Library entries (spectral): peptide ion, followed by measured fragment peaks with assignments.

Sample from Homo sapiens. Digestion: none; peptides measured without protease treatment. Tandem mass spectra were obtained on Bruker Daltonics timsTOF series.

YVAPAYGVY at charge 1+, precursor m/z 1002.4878
320.155|0.072 y3-H2O,
332.157|0.107 PAY internal,
376.203|0.037,
389.177|0.236 PAYG internal,
391.188|0.027,
403.192|0.075 APAY internal,
431.225|0.034 b4,
432.223|0.050,
442.200|0.031,
452.215|0.065,
460.239|0.248,
467.217|0.033,
474.267|0.045 a5,
488.244|0.296 PAYGV internal,
495.221|0.053,
496.234|0.032,
501.231|0.102 y4,
502.263|0.065 b5,
531.290|0.083,
538.256|0.029,
552.245|0.052,
559.279|0.214,
566.273|0.052,
582.271|0.039,
594.284|0.036,
608.280|0.036,
623.291|0.089,
637.324|0.060 a6,
651.302|0.127,
658.348|0.030,
665.325|0.156 b6,
669.320|1.000 y6,
694.352|0.093 a7,
722.344|0.192 b7,
740.356|0.375 y7,
750.376|0.065,
793.420|0.057 a8,
803.399|0.034 b8-H2O,
821.417|0.171 b8,
1004.513|0.076
Probability correct: 99%

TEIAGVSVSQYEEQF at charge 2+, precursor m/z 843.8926
344.177|0.323 b3,
458.215|0.445,
470.243|0.368,
512.242|0.328,
543.308|0.595 a6,
553.288|0.646 b6-H2O,
571.300|0.625 b6,
622.305|0.302,
637.247|0.464,
640.324|0.650 b7-H2O,
658.330|0.471 b7,
676.311|0.308,
694.298|0.494,
715.295|0.575 y5,
733.311|0.308,
739.396|0.852 b8-H2O,
750.333|0.750,
757.407|0.371 b8,
765.293|0.479,
769.811|0.404,
770.136|0.556,
775.066|1.000,
775.284|0.434,
823.341|0.473,
826.408|0.409 b9-H2O,
913.371|0.314 y7-NH3,
915.404|0.301,
930.371|0.772 y7,
946.458|0.360,
951.400|0.520,
953.444|0.492,
1093.501|0.302,
1103.476|0.393,
1116.481|0.787 y9,
1135.555|0.331 b11,
1264.597|0.300 b12,
1393.648|0.338 b13,
1689.807|0.680,
1774.854|0.354,
2028.958|0.309
Probability correct: 99%